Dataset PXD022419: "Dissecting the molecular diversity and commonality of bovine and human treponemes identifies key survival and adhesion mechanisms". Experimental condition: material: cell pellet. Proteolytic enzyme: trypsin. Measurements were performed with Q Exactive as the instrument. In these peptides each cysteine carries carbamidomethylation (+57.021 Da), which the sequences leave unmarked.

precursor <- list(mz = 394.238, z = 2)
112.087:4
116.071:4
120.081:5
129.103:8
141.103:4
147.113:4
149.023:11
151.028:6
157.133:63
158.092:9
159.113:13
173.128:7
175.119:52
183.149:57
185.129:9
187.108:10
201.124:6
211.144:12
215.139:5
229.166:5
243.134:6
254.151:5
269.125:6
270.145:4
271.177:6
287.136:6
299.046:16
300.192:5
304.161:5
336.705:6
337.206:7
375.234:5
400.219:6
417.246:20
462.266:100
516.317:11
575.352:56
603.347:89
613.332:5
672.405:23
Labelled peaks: 112.087 = imm R-NH3, 157.133 = a2, 158.092 = y1-NH3, 159.113 = internal-SV-CO, 173.128 = internal-LS-CO, 175.119 = y1, 185.129 = b2, 187.108 = internal-SV, 201.124 = internal-LS, 215.139 = internal-LE-CO, 243.134 = internal-LE, 254.151 = b3-H2O, 287.136 = y2-NH3, 300.192 = internal-LSV, 304.161 = y2, 400.219 = y3-NH3, 417.246 = y3, 516.317 = y4, 603.347 = y5
Best candidate: ALSVLER
Assignment confidence: 0.99
Mods: none
Calculated mass: 786.4600 Da
Share of listed intensity explained: 49%
Bonds covered: 5 of 6
Neutral mass: 786.461 Da
Residues the ladder does not order: A1-L2
Looks chimeric with: LPISSIR/2 at m/z 393.25, with 211.144 = b2, 375.234 = y3, 462.266 = y4, 575.352 = y5, 672.405 = y6